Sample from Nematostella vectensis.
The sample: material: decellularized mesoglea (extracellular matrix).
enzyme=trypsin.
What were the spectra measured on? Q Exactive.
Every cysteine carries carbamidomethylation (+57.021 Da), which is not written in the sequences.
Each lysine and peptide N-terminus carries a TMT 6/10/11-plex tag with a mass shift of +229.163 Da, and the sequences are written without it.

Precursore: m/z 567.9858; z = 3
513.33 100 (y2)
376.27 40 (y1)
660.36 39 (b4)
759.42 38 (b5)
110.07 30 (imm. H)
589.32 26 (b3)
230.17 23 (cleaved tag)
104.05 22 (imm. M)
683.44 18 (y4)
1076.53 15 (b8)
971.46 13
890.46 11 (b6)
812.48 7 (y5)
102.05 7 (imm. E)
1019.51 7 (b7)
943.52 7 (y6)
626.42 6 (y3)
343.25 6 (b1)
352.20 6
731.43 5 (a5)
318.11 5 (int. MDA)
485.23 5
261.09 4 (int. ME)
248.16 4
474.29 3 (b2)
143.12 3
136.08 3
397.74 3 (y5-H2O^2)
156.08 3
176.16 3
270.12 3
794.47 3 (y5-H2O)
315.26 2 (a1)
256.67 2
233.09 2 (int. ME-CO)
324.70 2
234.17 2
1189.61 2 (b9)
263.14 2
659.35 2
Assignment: LMDAVMEGIHK
P(correct): 0.99
Runners-up: none
Modifications: only the fixed ones | Error: -0.2 ppm | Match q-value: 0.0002 | From protein: Asteroid domain-containing protein (NEMVEDRAFT_v1g242074, A7S0X2) | Protein positions: 557-567 | Species: Nematostella vectensis